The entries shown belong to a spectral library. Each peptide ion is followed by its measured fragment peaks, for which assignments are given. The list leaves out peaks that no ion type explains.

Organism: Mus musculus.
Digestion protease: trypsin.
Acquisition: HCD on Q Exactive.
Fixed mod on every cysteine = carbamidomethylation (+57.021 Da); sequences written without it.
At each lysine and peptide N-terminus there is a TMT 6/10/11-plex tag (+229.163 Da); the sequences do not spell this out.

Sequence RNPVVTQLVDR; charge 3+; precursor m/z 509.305
101.071	11	immonium Q
112.087	10	immonium R-NH3
157.108	3	y1-H2O
158.092	12	y1-NH3
169.133	9	int PV-CO
175.119	100	y1
185.164	6	int LV-CO
193.639	24	b1++
197.128	7	int PV
201.123	3	int VT
212.102	4	int NP
213.159	4	int LV
215.102	3	int VD
230.113	16	int TQ
230.170	45	whole tag
242.148	5	b2-NH3++
250.660	24	b2++
273.119	12	y2-NH3
290.145	5	y2
290.673	5	b3-NH3++
299.186	14	b3++
311.170	4	int NPV
343.197	6	int TQL
348.720	24	b4++
372.187	4	y3-NH3
386.272	5	b1
389.213	11	y3
398.255	13	b5++
439.773	6	b6-H2O++
442.264	3	int VTQL
448.778	10	b6++
483.287	56	b2-NH3
485.268	3	y4-NH3
502.297	16	y4
503.802	6	b7-H2O++
512.808	29	b7++
569.350	9	b8++
613.327	6	y5-NH3
630.356	12	y5
668.437	4	a4
676.397	6	b10++
676.898	6	b10++ M+1
679.407	10	b4-NH3
696.431	6	b4
731.403	27	y6
767.510	3	a5
795.507	3	b5
830.471	24	y7
1024.613	3	b7
1026.593	9	y9
Confidence: very strong, 99%

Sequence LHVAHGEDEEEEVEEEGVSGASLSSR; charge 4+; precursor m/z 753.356
102.055	36	immonium E
110.071	10	immonium H
145.060	3	int SG
158.092	5	y1-NH3
175.119	17	y1
187.071	8	int GE
201.123	5	int SL
216.097	5	int SGA
229.118	5	int EV
230.170	16	whole tag
231.097	5	int EE-CO
241.081	25	int EE-H2O
244.129	3	int GVS
245.124	3	y2-NH3
259.092	17	int EE
262.150	5	y2
298.103	3	int EEG-H2O
316.113	4	int EEG
332.155	5	y3-NH3
343.253	5	b1
349.182	10	y3
358.160	3	int EEV
370.124	6	int EEE-H2O
388.134	4	int EEE
394.241	5	b5++
462.266	8	y4
480.312	7	b2
487.274	9	b7++
544.787	22	b8++
549.298	16	y5
579.380	11	b3
609.308	21	b9++
620.334	9	y6
650.417	18	b4
664.821	3	b10-H2O++
673.829	39	b10++
677.356	34	y7
729.347	5	b11-H2O++
738.350	53	b11++
746.376	4	y8-H2O
764.388	64	y8
787.476	11	b5
793.866	11	b12-H2O++
802.871	100	b12++
843.400	3	b13-H2O++
852.405	22	b13++
863.458	9	y9
916.927	13	b14++
920.478	21	y10
973.540	4	b7
981.444	3	b15++
1049.519	7	y11
1074.478	3	b17++
1088.566	4	b8
1178.556	4	y12
1604.729	3	b12
Confidence: very strong, 99%

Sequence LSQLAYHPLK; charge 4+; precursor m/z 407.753
101.071	12	immonium Q
110.071	100	immonium H
136.075	16	immonium Y
183.149	7	int PL-CO
211.144	2	int PL
230.170	17	whole tag
235.118	4	int HP
273.134	6	int YH-CO
293.709	9	y3++
301.129	9	int YH
362.239	7	y4++
372.166	10	int AYH
376.275	44	y1
430.285	11	b2
479.289	3	y6++
489.359	21	y2
530.349	4	a3
541.317	1	b3-NH3
558.344	9	b3
586.411	73	y3
705.459	2	y4-H2O
723.470	2	y4
Confidence: very strong, 99%